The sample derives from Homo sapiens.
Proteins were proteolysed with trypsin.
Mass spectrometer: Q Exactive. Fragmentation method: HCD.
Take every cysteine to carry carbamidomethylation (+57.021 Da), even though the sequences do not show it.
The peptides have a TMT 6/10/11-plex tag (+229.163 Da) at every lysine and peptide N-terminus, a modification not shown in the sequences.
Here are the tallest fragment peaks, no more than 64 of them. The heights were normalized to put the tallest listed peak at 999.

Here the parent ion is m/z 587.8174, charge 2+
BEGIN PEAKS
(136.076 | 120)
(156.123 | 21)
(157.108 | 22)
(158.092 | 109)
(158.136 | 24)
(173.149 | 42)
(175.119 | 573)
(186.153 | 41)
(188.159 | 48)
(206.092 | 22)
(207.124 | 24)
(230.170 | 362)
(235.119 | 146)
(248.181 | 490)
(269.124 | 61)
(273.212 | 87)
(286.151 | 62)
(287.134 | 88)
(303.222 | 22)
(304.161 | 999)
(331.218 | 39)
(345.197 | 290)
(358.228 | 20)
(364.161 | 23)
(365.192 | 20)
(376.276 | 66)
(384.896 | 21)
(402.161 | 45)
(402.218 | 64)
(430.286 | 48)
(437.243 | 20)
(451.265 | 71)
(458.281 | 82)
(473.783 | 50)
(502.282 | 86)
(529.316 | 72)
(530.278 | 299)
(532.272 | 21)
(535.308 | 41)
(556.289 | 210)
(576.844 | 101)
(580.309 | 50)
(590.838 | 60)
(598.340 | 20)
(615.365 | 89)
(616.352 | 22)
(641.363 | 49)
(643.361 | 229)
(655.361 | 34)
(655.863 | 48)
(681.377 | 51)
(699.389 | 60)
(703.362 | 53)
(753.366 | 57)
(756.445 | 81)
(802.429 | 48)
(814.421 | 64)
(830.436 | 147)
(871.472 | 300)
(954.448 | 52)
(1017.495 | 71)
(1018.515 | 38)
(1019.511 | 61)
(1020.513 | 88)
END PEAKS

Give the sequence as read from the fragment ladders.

From precursor m/z 587.8174 and charge 2+, the neutral mass comes to 1173.620 Da.

y series, read from the C-terminus, starting from water plus a proton (19.018):
y1 175.119: +156.101 = R
y2 304.161: +129.042 = E
y4 532.272: +228.111 = a gap that may be D + L/I, or E + V, or M + P (this step gives no order)
y? 830.436: +298.164 = a gap that this step does not resolve
Final y -> MH+: 344.19 = D with the terminal +229.16

Starting from a proton (1.007), the b series reads from the N-terminus:
b1 345.197: +344.190 = D with the terminal +229.16
b2 402.218: +57.021 = G
b3 530.278: +128.060 = Q
b4 643.361: +113.083 = L/I
b5 756.445: +113.084 = L/I
b6 871.472: +115.027 = D
Gap between the last b ion and the whole peptide (MH+, less water): 285.14 = a gap that may be E + R, or V + W (this step gives no order)

The match is the peptide DGQLIDER. Its calculated mass is 1173.619 Da. The mass differences alone cannot distinguish L from I.

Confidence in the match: 99%
Labelled peaks: 157.108 (y1-H2O), 158.092 (y1-NH3), 175.119 (y1), 230.170 (whole tag), 286.151 (y2-H2O), 287.134 (y2-NH3), 304.161 (y2), 345.197 (b1), 402.161 (y3-NH3), 402.218 (b2), 502.282 (a3), 530.278 (b3), 532.272 (y4), 615.365 (a4), 643.361 (b4), 756.445 (b5), 830.436 (y7), 871.472 (b6)